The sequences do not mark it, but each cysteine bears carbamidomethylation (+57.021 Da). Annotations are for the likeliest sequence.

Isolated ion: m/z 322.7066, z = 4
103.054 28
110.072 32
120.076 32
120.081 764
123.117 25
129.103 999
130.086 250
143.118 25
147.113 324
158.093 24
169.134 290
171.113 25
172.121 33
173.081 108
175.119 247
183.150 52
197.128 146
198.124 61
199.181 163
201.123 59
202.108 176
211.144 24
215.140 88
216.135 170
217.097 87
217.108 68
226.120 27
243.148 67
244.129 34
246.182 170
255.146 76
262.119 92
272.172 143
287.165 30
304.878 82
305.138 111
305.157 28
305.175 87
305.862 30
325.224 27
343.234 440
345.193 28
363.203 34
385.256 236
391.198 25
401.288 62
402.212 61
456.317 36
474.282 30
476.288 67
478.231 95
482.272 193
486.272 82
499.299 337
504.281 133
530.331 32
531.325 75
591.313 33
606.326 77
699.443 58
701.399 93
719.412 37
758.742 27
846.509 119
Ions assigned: 147.113: y1; 246.182: y2; 343.234: y3; 172.121: y3(2+); 456.317: y4; 699.443: y6; 846.509: y7; 531.325: y9(2+); 129.103: y1-H2O; 130.086: y1-NH3; 325.224: y3-H2O; 199.181: a2; 345.193: internal SKF-H2O; 363.203: internal SKF; 391.198: internal KFD; 476.288: internal ISKF; 478.231: internal SKFD; 504.281: internal FDKL; 120.081: immonium F
Candidate: LISKFDKLPVK
Confidence: 99%
Monoisotopic mass: 1286.7962 Da; Precursor mass error: +0.8 ppm; Bond coverage: 7 of 10; Protein match: AT-rich interactive domain-containing protein 1A (ARID1A, O14497); Position in protein: 1805-1815; Taxon: Homo sapiens; Neutral mass: 1286.797 Da; Order not shown by the fragments: S3-K4, D6-K7

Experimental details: Sample details: material: SDS-PAGE gel band of immunoprecipitate; treatment: immunoprecipitation with monoclonal antibody; extract: antibody pull-down, in-gel digest. enzyme=trypsin. Fragmentation: HCD.